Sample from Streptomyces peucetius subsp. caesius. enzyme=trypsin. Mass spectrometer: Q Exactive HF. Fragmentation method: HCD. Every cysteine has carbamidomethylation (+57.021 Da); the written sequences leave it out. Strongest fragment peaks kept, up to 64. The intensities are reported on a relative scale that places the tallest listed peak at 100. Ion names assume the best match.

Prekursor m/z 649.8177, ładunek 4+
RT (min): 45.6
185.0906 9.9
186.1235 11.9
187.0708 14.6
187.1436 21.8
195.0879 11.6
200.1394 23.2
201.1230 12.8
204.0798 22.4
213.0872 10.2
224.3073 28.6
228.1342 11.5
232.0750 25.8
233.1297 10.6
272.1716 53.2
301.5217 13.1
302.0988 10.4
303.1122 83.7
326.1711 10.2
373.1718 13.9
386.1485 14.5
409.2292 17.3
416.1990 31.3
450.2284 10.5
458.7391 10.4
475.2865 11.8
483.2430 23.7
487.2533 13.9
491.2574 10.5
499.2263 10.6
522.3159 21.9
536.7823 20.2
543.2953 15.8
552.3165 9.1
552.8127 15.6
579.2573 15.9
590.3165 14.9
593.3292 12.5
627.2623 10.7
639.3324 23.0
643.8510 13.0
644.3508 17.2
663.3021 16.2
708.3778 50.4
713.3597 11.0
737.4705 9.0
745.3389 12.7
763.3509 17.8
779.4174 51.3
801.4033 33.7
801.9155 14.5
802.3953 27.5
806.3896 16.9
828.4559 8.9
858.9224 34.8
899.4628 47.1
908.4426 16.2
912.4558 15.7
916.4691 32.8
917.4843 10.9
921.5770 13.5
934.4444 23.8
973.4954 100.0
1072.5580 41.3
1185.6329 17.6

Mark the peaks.
272.1716 y2 +PR
409.2292 y3 +H
522.3159 y4 +L
708.3778 y6 +GE
779.4174 y7 +A
916.4691 y8 +H
458.7391 y8++
973.4954 y9 +G
487.2533 y9++
1072.5580 y10 +V
536.7823 y10++
1185.6329 y11 +L
593.3292 y11++
643.8510 y12++ +T
801.4033 y15++ +GEE
858.9224 y16++ +D
908.4426 y17++ +V
232.0750 b2 +CA
303.1122 b3 +A
416.1990 b4 +L
579.2573 b5 +Y
899.4628 y8-NH3
450.2284 y8-NH3++
763.3509 b7-H2O
204.0798 a2
187.0708 GE internal
195.0879 GH internal
201.1230 TV internal
302.0988 DGE internal
373.1718 TVDG internal
644.3508 y12++ isotope

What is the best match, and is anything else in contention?
#1 CAALYTTVDGEETLVGHAGELHPR [confident]

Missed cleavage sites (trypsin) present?
Missed cleavages: none.

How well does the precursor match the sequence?
The error is +1.1 ppm, given a calculated m/z of 649.8170.

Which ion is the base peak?
Identity of m/z 973.4954: y9 - the last 9 residues (GHAGELHPR), charge 1+.

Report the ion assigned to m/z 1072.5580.
The ion observed at m/z 1072.5580 is y10. It represents the last 10 residues (VGHAGELHPR), charge 1+.